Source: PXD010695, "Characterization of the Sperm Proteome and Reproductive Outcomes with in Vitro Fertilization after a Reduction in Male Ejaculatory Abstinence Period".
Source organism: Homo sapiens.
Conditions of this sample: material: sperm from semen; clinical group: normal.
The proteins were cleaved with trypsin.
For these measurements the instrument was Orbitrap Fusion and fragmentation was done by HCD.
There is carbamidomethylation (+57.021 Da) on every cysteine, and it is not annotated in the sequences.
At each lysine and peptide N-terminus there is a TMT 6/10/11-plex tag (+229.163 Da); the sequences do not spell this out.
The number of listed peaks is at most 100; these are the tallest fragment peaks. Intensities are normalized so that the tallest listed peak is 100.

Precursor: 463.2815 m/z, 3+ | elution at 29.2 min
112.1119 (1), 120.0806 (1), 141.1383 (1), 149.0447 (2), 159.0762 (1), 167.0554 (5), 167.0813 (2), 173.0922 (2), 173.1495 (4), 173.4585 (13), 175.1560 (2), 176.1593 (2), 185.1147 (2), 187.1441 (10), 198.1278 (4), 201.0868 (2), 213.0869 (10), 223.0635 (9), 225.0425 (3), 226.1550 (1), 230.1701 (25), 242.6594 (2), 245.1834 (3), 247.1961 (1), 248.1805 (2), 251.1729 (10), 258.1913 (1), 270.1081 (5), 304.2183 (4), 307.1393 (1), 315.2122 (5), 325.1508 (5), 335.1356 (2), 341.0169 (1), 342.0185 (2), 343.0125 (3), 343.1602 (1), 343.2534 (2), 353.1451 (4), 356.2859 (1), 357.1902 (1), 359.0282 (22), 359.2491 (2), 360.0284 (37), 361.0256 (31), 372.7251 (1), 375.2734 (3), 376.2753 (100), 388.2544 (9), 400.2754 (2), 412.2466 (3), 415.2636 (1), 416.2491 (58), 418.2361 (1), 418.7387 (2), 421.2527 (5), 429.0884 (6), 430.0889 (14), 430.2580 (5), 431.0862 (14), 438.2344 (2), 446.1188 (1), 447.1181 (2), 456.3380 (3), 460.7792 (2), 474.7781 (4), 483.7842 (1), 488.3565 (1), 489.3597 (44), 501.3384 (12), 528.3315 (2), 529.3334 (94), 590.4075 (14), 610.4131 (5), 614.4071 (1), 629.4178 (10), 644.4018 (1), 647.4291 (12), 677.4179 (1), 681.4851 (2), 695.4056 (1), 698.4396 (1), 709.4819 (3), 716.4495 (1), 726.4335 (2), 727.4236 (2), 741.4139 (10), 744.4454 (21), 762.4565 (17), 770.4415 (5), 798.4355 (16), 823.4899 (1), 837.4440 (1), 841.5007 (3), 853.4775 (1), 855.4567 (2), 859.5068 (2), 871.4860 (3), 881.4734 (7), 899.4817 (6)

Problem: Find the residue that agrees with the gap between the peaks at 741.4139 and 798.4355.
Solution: The residue mass of glycine (G) is 57.0215, which matches the gap of 57.0216.

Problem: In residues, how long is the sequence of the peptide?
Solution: 8 residues.

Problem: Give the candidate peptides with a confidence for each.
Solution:
* WLPN(deam)GTLK, almost certain, 99%

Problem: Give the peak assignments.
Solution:
  159.0762 int. GT
  213.0869 int. PN(deam)
  230.1701 tag ion
  245.1834 y2²⁺
  270.1081 int. PN(deam)G
  315.2122 y4-H2O²⁺
  359.2491 y1-NH3
  372.7251 y5-H2O²⁺
  376.2753 y1
  388.2544 a1
  416.2491 b1
  421.2527 y6-H2O²⁺
  430.2580 y6²⁺
  489.3597 y2
  501.3384 a2
  529.3334 b2
  590.4075 y3
  629.4178 y4-H2O
  647.4291 y4
  741.4139 b4
  744.4454 y5-H2O
  762.4565 y5
  770.4415 a5
  798.4355 b5
  841.5007 y6-H2O
  859.5068 y6
  871.4860 a6
  881.4734 b6-H2O
  899.4817 b6

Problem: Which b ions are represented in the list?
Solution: b1, b2, b4, b5 and b6.

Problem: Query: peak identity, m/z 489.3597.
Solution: mz=489.3597; ion=y2; description=the last 2 residues (LK), charge 1+

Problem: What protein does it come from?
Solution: Long-chain-fatty-acid--CoA ligase 1 (ACSL1, P33121), residues 544 to 551 (shared; other genes: 1).

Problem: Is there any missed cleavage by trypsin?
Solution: The peptide contains none.